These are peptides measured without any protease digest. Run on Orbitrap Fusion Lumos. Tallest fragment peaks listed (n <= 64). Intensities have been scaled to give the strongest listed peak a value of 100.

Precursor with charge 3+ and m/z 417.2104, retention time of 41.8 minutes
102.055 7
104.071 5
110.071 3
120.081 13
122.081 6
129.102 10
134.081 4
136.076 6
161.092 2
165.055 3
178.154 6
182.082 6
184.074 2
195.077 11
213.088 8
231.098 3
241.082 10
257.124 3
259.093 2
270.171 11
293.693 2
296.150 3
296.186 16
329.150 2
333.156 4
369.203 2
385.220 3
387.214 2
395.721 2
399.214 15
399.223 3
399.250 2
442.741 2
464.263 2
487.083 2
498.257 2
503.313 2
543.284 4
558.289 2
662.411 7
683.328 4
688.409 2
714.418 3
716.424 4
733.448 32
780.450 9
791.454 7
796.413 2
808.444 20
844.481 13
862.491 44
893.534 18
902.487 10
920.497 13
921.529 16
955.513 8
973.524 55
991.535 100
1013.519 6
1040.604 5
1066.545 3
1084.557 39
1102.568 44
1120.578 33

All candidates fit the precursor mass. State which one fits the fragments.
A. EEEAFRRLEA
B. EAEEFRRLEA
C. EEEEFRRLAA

C
Ion matches (b and y): 5 for A, 3 for B and 7 for C.

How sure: confident
Assignments: 102.055 (a1), 120.081 (imm F), 161.092 (y2), 231.098 (a2), 241.082 (b2-H2O), 259.093 (b2), 293.693 (y5^2), 716.424 (y6-NH3), 733.448 (y6), 844.481 (y7-H2O), 862.491 (y7), 973.524 (y8-H2O), 991.535 (y8), 1102.568 (y9-H2O), 1120.578 (y9)